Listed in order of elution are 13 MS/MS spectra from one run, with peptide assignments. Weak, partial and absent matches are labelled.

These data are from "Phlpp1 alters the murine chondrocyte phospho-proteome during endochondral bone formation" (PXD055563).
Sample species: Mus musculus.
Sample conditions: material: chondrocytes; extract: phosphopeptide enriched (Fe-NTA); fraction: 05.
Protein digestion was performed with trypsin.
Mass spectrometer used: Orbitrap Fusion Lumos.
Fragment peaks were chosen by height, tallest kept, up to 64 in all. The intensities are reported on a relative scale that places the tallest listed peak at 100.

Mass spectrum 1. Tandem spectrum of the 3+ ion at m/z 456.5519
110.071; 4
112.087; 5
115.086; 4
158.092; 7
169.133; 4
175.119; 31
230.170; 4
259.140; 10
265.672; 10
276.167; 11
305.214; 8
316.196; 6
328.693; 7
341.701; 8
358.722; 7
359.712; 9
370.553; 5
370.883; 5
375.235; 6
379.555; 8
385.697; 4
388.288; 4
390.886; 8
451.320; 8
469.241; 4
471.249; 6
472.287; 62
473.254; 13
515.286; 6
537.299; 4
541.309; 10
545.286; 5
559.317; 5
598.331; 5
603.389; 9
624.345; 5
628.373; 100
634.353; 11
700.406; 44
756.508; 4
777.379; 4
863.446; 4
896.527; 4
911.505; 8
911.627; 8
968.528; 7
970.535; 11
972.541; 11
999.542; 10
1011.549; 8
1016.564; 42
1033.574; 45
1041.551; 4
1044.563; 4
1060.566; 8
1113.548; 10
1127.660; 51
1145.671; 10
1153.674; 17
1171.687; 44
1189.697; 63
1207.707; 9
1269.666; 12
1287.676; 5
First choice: (tmtpro)-S(ph)RTS(ph)PVTR, probability 90% / (tmtpro)-S(ph)RT(ph)SPVTR, probability 5%
The fragments leave the site open.
Bonds covered: 4 of 7
Labelled peaks for the leading candidate: 112.087 = Imm-R-17 | 158.092 = y_1-17 | 175.119 = y_1 | 259.140 = y_2-17 | 265.672 = b_2-98(2+) | 276.167 = y_2 | 305.214 = intact tag | 316.196 = b_3-98(2+) | 375.235 = y_3 | 472.287 = y_4 | 541.309 = y_5-98

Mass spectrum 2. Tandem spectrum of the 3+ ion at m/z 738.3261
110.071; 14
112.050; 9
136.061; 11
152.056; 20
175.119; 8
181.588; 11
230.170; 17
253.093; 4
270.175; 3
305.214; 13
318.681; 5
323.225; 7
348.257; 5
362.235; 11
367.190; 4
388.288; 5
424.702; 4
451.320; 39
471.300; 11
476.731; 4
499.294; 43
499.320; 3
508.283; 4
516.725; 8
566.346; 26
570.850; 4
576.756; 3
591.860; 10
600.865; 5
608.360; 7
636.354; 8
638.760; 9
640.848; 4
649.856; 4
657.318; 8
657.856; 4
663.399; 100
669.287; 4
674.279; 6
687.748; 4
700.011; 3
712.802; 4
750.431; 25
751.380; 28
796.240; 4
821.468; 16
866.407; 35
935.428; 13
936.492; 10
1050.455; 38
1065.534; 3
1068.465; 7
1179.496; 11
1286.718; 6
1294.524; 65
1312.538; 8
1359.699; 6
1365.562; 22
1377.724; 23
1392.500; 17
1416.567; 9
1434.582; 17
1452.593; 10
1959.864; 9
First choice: (tmtpro)-GHHDDS(ph)DEDASPDK(tmtpro), probability 99%
Bonds covered: 12 of 13
Labelled peaks: 110.071 = Imm-H | 253.093 = int(HD) | 305.214 = intact tag | 318.681 = b_3(2+) | 362.235 = b_1 | 367.190 = b_4-18(2+) | 424.702 = b_5-18(2+) | 451.320 = y_1 | 471.300 = a_2 | 499.294 = b_2 | 566.346 = y_2 | 608.360 = a_3 | 636.354 = b_3 | 663.399 = y_3 | 674.279 = y_9(2+) | 687.748 = b_9-18(2+) | 750.431 = y_4 | 751.380 = b_4 | 821.468 = y_5 | 866.407 = b_5 | 935.428 = b_6-98 | 936.492 = y_6 | 1050.455 = b_7-98 | 1065.534 = y_7 | 1179.496 = b_8-98 | 1294.524 = b_9-98 | 1365.562 = b_10-98 | 1392.500 = b_9 | 1452.593 = b_11-98

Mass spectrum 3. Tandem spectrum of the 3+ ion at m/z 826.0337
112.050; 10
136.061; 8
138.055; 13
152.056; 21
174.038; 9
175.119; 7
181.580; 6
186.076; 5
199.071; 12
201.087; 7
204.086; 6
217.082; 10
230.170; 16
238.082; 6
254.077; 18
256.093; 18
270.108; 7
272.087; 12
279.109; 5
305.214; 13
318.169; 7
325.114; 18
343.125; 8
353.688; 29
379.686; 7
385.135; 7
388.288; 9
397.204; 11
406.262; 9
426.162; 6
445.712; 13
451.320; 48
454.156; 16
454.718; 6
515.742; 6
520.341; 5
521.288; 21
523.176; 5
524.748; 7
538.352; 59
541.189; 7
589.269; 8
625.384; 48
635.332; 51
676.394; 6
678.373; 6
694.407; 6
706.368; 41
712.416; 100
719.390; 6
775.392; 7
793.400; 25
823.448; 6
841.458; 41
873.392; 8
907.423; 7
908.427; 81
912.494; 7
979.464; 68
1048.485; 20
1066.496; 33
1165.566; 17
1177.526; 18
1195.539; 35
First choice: (tmtpro)-TDNASDASESS(ph)DAESSSK(tmtpro), probability 75% / (tmtpro)-TDNASDASES(ph)SDAESSSK(tmtpro), probability 15% / (tmtpro)-TDNASDAS(ph)ESSDAESSSK(tmtpro), probability 5%
The fragments leave the site open.
Labelled peaks for the leading candidate: 199.071 = int(SE-18) | 201.087 = int(AE) | 217.082 = int(SE) | 305.214 = intact tag | 406.262 = b_1 | 451.320 = y_1 | 520.341 = y_2-18 | 521.288 = b_2 | 538.352 = y_2 | 625.384 = y_3 | 635.332 = b_3 | 678.373 = a_4 | 694.407 = y_4-18 | 706.368 = b_4 | 712.416 = y_4 | 775.392 = b_5-18 | 793.400 = b_5 | 823.448 = y_5-18 | 841.458 = y_5 | 908.427 = b_6 | 912.494 = y_6 | 979.464 = b_7 | 1048.485 = b_8-18 | 1066.496 = b_8 | 1177.526 = b_9-18 | 1195.539 = b_9

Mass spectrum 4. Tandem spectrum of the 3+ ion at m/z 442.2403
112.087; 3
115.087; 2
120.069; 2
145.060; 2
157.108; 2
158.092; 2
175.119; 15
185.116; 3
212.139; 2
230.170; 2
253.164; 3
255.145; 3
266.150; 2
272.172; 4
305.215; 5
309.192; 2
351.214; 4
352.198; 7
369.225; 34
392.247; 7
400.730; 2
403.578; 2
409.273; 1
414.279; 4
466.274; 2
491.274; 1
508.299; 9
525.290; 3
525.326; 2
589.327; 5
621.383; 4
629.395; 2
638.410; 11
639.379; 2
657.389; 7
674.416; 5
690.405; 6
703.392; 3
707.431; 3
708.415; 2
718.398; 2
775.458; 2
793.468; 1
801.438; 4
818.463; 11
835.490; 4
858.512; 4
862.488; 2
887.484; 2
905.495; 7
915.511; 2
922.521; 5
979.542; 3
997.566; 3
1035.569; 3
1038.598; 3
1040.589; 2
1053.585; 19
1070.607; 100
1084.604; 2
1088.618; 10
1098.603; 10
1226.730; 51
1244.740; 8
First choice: (tmtpro)-SQS(ph)LRPPR, probability 85% / (tmtpro)-S(ph)QSLRPPR, probability 10%
The fragments leave the site open.
Bonds covered: 6 of 7
Labelled peaks for the leading candidate: 112.087 = Imm-R-17 | 157.108 = y_1-18 | 158.092 = y_1-17 | 175.119 = y_1 | 185.116 = y_3(2+) | 255.145 = y_2-17 | 272.172 = y_2 | 305.215 = intact tag | 351.214 = y_3-18 | 352.198 = y_3-17 | 369.225 = y_3 | 392.247 = b_1 | 508.299 = y_4-17 | 525.326 = y_4 | 589.327 = b_3-98 | 621.383 = y_5-17 | 638.410 = y_5 | 707.431 = y_6-98 | 835.490 = y_7-98 | 858.512 = b_5-98

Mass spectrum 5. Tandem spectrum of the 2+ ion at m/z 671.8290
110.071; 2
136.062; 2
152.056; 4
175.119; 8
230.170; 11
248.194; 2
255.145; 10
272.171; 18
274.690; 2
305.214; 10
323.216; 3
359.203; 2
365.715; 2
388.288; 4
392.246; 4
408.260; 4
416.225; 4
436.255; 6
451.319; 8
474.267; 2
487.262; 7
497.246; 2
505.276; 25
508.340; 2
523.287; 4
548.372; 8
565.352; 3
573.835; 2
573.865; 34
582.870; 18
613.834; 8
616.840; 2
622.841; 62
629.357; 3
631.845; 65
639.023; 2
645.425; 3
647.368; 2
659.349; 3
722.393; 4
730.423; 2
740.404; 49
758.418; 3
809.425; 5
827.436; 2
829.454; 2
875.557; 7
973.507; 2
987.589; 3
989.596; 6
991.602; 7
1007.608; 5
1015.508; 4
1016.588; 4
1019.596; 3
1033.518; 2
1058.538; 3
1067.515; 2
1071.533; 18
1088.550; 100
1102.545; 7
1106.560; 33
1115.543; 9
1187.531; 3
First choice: (tmtpro)-MS(ph)PGVAGSPR, probability 99%
Bonds covered: 7 of 9
Labelled peaks: 175.119 = y_1 | 255.145 = y_2-17 | 272.171 = y_2 | 305.214 = intact tag | 359.203 = y_3 | 408.260 = a_1 | 416.225 = y_4 | 436.255 = b_1 | 487.262 = y_5 | 505.276 = b_2-98 | 622.841 = prec-98(2+) | 659.349 = b_4-98 | 722.393 = y_8-18 | 740.404 = y_8 | 758.418 = b_5-98 | 809.425 = y_9-98 | 829.454 = b_6-98 | 973.507 = b_8-98

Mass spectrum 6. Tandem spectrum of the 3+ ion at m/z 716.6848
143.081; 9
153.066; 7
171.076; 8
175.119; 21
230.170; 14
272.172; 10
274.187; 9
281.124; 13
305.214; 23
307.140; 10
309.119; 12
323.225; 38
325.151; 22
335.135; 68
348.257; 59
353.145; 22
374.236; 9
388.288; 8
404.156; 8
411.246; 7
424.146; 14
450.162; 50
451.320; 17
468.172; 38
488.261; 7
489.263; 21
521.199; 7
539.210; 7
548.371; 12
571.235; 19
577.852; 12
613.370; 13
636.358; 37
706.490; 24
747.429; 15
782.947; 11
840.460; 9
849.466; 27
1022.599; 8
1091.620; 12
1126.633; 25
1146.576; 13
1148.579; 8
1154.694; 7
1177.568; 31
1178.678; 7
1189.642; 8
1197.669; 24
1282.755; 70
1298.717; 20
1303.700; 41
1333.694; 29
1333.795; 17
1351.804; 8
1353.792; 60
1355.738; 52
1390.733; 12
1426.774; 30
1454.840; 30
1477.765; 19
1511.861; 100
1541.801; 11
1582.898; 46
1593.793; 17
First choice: (tmtpro)-EIS(ph)LVPM(ox)ENGSAMTLR, probability 30% / (tmtpro)-S(ph)DISGSC(cam)GISAGGYK(tmtpro) with an M+1 precursor, probability 15% / (tmtpro)-EISLVPM(ox)ENGS(ph)AMTLR, probability 10%
Labelled peaks for the leading candidate: 175.119 = y_1 | 305.214 = intact tag

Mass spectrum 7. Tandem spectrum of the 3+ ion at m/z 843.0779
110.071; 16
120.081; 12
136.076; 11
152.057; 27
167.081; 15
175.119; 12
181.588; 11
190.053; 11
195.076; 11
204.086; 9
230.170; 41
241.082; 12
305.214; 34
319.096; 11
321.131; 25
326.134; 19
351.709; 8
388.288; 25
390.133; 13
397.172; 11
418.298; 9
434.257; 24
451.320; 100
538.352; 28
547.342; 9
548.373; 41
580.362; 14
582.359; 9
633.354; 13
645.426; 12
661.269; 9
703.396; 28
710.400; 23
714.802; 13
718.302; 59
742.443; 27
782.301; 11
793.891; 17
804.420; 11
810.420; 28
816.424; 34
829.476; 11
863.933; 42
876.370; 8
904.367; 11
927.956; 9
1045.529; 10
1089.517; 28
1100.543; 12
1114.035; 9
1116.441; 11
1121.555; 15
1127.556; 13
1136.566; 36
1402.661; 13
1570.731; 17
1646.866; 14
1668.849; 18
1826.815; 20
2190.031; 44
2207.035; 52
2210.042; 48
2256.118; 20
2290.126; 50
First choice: (tmtpro)-EISS(ph)PARPC(cam)SFEEAMK(tmtpro), probability 70% / (tmtpro)-EIS(ph)SPARPC(cam)SFEEAMK(tmtpro), probability 20%
The fragments leave the site open.
Labelled peaks for the leading candidate: 120.081 = Imm-F | 305.214 = intact tag | 434.257 = b_1 | 451.320 = y_1 | 547.342 = b_2 | 582.359 = y_2 | 703.396 = b_4-98 | 810.420 = prec-98(3+) | 863.933 = y_12(2+) | 1402.661 = y_9

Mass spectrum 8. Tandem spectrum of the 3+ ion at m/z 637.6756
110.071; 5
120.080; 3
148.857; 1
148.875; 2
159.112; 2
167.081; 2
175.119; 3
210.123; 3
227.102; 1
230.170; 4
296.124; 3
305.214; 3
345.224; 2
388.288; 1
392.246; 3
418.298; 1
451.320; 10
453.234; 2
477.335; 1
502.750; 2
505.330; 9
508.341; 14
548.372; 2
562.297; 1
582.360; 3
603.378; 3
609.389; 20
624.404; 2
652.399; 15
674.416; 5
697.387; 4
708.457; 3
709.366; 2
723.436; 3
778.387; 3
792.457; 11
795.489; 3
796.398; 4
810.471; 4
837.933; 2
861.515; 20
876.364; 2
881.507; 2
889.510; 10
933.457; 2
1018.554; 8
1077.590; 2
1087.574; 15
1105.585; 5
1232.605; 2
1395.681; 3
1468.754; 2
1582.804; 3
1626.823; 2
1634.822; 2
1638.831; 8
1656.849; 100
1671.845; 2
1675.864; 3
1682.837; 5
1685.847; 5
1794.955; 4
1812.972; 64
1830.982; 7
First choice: (tmtpro)-SIFAS(ph)PESVTGK(tmtpro), probability 98%
Bonds covered: 9 of 11
Labelled peaks: 120.080 = Imm-F | 305.214 = intact tag | 392.246 = b_1 | 451.320 = y_1 | 477.335 = a_2 | 505.330 = b_2 | 508.341 = y_2 | 609.389 = y_3 | 624.404 = a_3 | 652.399 = b_3 | 708.457 = y_4 | 723.436 = b_4 | 792.457 = b_5-98 | 795.489 = y_5 | 889.510 = b_6-98 | 1018.554 = b_7-98 | 1105.585 = b_8-98

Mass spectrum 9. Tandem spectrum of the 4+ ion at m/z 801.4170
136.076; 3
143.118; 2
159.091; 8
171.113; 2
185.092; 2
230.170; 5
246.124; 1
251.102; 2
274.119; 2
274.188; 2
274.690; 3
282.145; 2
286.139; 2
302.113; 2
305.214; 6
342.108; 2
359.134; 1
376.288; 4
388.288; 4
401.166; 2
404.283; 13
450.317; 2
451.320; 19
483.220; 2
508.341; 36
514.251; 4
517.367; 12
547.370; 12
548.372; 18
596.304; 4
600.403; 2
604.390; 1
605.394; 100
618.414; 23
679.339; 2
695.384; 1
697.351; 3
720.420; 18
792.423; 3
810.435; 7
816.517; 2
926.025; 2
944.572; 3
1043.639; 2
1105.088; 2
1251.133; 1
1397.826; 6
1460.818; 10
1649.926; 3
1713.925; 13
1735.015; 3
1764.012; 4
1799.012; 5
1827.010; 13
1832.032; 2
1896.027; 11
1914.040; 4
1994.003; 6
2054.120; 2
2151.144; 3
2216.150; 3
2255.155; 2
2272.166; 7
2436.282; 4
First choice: (tmtpro)-VLTPTQVM(ox)NRPSS(ph)ISWDGLDPGK(tmtpro), probability 45% / (tmtpro)-VLTPTQVM(ox)NRPS(ph)SISWDGLDPGK(tmtpro), probability 40% / (tmtpro)-VLTPTQVM(ox)NRPSSIS(ph)WDGLDPGK(tmtpro), probability 10%
The fragments leave the site open.
Labelled peaks for the leading candidate: 143.118 = int(GL-28) | 159.091 = Imm-W | 171.113 = int(GL) | 185.092 = int(PS) | 246.124 = int(SW-28) | 274.119 = int(SW) | 286.139 = int(DGL) | 302.113 = int(WD) | 305.214 = intact tag | 359.134 = int(WDG) | 376.288 = a_1 | 401.166 = int(DGLD) | 404.283 = b_1 | 451.320 = y_1 | 508.341 = y_2 | 517.367 = b_2 | 600.403 = b_3-18 | 605.394 = y_3 | 618.414 = b_3 | 720.420 = y_4 | 816.517 = b_5 | 944.572 = b_6 | 1043.639 = b_7 | 1460.818 = b_10 | 1713.925 = b_13-98 | 1827.010 = b_14-98 | 1914.040 = b_15-98 | 1994.003 = b_15-18 | 2272.166 = b_18-98

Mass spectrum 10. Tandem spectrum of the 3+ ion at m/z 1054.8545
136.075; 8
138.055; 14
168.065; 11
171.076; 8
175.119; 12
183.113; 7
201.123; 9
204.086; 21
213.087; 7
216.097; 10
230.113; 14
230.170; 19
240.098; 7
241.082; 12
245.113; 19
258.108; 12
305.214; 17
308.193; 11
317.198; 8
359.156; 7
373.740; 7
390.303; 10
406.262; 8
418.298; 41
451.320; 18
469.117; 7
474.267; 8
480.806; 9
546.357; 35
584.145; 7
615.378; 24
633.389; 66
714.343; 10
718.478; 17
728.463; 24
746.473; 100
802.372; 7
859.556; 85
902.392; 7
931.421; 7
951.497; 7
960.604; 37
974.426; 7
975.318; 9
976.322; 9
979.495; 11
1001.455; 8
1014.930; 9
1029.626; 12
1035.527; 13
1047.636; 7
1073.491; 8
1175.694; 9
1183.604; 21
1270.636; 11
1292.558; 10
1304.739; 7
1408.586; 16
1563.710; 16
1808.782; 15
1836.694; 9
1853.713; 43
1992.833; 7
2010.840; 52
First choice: (tmtpro)-LQSLLTSQENSSTTSPARNS(ph)LTQEVS, probability 40% / (tmtpro)-LQSLLTSQENSSTTSPARNSLT(ph)QEVS, probability 30% / (tmtpro)-LQSLLTSQENSSTTS(ph)PARNSLTQEVS, probability 15%
The fragments leave the site open.
Labelled peaks for the leading candidate: 183.113 = int(SL-18) | 201.123 = int(SL) | 216.097 = int(QS) | 230.113 = int(TQ) | 240.098 = int(QE-18) | 258.108 = int(QE) | 305.214 = intact tag | 359.156 = int(TQE) | 390.303 = a_1 | 418.298 = b_1 | 546.357 = b_2 | 615.378 = b_3-18 | 633.389 = b_3 | 718.478 = a_4 | 728.463 = b_4-18 | 746.473 = b_4 | 859.556 = b_5 | 960.604 = b_6 | 1029.626 = b_7-18 | 1047.636 = b_7 | 1175.694 = b_8 | 1183.604 = y_11-98 | 1270.636 = y_12-98 | 1304.739 = b_9

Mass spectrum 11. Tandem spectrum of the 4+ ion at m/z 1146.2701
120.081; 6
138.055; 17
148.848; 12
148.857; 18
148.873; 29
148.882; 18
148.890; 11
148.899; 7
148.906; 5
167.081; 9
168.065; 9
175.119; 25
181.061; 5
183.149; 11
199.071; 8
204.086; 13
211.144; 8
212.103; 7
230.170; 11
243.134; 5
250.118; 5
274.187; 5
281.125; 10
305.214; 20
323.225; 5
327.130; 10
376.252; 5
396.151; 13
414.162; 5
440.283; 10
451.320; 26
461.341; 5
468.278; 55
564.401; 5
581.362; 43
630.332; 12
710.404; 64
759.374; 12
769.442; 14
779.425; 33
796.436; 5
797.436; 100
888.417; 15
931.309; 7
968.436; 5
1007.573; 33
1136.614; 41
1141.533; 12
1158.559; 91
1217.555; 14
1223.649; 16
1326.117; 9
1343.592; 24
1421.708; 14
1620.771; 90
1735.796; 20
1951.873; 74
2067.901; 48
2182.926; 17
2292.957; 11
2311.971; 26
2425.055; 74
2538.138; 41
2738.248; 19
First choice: (tmtpro)-YIESPLESES(ph)PNDSLILEDDSEDFISDNREENQNVR, probability 80% / (tmtpro)-YIESPLESESPNDS(ph)LILEDDSEDFISDNREENQNVR, probability 10%
The fragments leave the site open.
Labelled peaks for the leading candidate: 120.081 = Imm-F | 175.119 = y_1 | 183.149 = int(PL-28) | 211.144 = int(PL) | 212.103 = int(PN) | 243.134 = int(IE) | 274.187 = y_2 | 305.214 = intact tag | 327.130 = int(PND) | 414.162 = int(PNDS) | 440.283 = a_1 | 468.278 = b_1 | 581.362 = b_2 | 630.332 = y_5 | 710.404 = b_3 | 759.374 = y_6 | 769.442 = a_4 | 779.425 = b_4-18 | 797.436 = b_4 | 888.417 = y_7 | 1007.573 = b_6 | 1136.614 = b_7 | 1141.533 = y_9-17 | 1158.559 = y_9 | 1223.649 = b_8 | 1343.592 = y_11-17 | 1421.708 = b_10-98 | 1620.771 = y_13 | 1735.796 = y_14 | 1951.873 = y_16 | 2292.957 = y_19-18

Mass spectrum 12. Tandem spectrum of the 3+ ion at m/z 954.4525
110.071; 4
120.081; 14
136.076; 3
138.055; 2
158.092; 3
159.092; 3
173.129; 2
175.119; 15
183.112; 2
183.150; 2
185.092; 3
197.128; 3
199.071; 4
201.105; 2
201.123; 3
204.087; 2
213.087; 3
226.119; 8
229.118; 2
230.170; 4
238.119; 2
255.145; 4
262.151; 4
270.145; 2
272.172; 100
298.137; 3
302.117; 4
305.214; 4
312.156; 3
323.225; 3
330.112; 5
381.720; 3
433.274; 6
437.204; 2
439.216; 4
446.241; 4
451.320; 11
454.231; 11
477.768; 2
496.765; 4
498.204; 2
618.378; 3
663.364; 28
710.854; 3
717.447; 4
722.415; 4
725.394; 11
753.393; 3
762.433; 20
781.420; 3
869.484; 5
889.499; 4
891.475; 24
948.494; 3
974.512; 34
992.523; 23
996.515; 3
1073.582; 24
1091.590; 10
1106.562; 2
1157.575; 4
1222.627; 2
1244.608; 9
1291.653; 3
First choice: (tmtpro)-QTEVETVMS(ph)EVSGFPMPQLDPR, probability 99%
Bonds covered: 12 of 21
Labelled peaks: 120.081 = Imm-F | 158.092 = y_1-17 | 173.129 = int(TV-28) | 175.119 = y_1 | 183.112 = int(TV-18) | 185.092 = int(DP-28) | 201.123 = int(TV) | 213.087 = int(DP) | 226.119 = int(PQ) | 229.118 = int(EV) | 255.145 = y_2-17 | 272.172 = y_2 | 305.214 = intact tag | 433.274 = b_1 | 454.231 = int(PQLD) | 663.364 = b_3 | 725.394 = y_6 | 762.433 = b_4 | 891.475 = b_5 | 974.512 = b_6-18 | 992.523 = b_6 | 1073.582 = b_7-18 | 1091.590 = b_7 | 1157.575 = y_10 | 1222.627 = b_8 | 1244.608 = y_11 | 1291.653 = b_9-98

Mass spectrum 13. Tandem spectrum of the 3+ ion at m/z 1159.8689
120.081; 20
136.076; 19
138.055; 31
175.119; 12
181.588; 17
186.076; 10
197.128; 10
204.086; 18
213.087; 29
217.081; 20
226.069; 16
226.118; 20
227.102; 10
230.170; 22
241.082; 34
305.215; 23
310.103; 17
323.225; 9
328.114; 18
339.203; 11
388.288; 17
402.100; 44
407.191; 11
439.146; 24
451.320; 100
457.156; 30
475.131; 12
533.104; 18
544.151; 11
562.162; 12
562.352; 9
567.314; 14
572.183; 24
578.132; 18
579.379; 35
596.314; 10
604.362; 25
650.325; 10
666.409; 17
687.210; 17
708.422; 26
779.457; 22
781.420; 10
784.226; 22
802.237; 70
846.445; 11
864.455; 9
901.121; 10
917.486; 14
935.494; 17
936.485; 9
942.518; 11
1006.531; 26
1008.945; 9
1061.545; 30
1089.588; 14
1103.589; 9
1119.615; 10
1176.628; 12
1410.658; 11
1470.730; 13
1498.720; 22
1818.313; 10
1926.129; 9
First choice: (ac)-SES(ph)EDDDIPQLSSHTLAALQEFYAEQK(tmtpro), probability 45% / (ac)-S(ph)ESEDDDIPQLSSHTLAALQEFYAEQK(tmtpro), probability 45%
The fragments leave the site open.
Labelled peaks for the leading candidate: 120.081 = Imm-F | 136.076 = Imm-Y | 241.082 = b_2-18 | 305.215 = intact tag | 328.114 = b_3-98 | 339.203 = int(IPQ) | 451.320 = y_1 | 457.156 = b_4-98 | 475.131 = int(EDDD) | 562.352 = y_2-17 | 572.183 = b_5-98 | 579.379 = y_2 | 650.325 = int(PQLSSH) | 687.210 = b_6-98 | 708.422 = y_3 | 779.457 = y_4 | 802.237 = b_7-98 | 942.518 = y_5 | 1089.588 = y_6